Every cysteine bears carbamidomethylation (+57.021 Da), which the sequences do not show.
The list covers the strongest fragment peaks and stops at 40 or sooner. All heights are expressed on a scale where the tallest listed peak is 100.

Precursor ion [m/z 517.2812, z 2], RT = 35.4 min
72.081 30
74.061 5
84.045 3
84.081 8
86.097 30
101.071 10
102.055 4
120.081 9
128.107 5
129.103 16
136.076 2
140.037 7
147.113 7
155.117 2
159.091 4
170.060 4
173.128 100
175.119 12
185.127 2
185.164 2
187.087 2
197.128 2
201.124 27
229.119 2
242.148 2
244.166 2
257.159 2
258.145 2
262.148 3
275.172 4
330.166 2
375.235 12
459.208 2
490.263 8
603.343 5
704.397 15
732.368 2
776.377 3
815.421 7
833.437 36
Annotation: 72.08 imm V, 74.06 a1+, 84.05 imm E-H2O, 86.10 imm L/I, 102.06 imm E, 173.13 a2+, 175.12 y1+, 201.12 b2+, 229.12 internal-VE, 262.15 y2+, 330.17 b3+, 375.24 y3+, 459.21 internal-ETLD, 490.26 y4+, 603.34 y5+, 704.40 y6+, 815.42 y7-H2O+, 833.44 y7+
Proposed sequence: TVETLDISR
Probability correct: 0.99
PTMs: none; Molecular formula: C43H76N12O17; Monoisotopic mass: 1032.5451 Da; Intensity explained: 75%; Bond coverage: 7 of 8; Order taken from the database: T1-V2

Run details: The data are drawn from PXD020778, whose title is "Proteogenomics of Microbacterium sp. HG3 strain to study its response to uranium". Biological source: Microbacterium sp. Sample details: strain: HG3. Digestion: trypsin. Tandem mass spectra were obtained on Q Exactive HF.